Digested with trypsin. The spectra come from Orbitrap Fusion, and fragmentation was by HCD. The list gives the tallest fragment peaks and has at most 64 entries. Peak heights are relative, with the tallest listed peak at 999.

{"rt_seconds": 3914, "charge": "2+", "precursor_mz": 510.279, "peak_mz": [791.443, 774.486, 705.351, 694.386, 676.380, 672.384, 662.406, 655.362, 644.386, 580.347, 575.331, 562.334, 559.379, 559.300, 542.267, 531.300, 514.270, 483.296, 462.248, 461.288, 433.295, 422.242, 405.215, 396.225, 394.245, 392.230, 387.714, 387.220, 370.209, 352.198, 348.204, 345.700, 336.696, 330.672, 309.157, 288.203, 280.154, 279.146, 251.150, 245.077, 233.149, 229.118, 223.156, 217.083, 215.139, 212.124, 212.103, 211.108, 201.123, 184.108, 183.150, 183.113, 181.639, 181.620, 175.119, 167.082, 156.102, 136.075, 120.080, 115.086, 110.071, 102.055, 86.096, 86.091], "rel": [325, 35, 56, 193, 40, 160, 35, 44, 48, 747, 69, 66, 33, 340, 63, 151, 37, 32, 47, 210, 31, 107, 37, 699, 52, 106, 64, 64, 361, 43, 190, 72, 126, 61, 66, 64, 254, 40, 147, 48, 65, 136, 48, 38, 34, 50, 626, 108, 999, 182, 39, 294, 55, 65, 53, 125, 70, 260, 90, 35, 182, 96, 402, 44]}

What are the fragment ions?
  201.123 a2
  580.347 y5
  396.225 y7++
  212.103 internal-PN
  86.096 L/I immonium
  370.209 y3
  559.300 internal-PNPIH
  791.443 y7
  461.288 internal-PIHL
  694.386 y6
  348.204 internal-PIH
  184.108 internal-PN-CO
  110.071 H immonium
  672.384 internal-PNPIHL
  251.150 internal-IH
  229.118 b2
  211.108 b2-H2O
  422.242 internal-PNPI
  102.055 a1
  309.157 internal-PNP
  562.334 y5-H2O
  233.149 y2
  387.220 y7-H2O++
  387.714 y7-NH3++
  223.156 internal-IH-CO
  462.248 internal-NPIH
  352.198 y3-H2O
  676.380 y6-H2O
  215.139 y2-H2O
  483.296 y4

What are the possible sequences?
EVPNPIHLT
Confidence: confident, 99%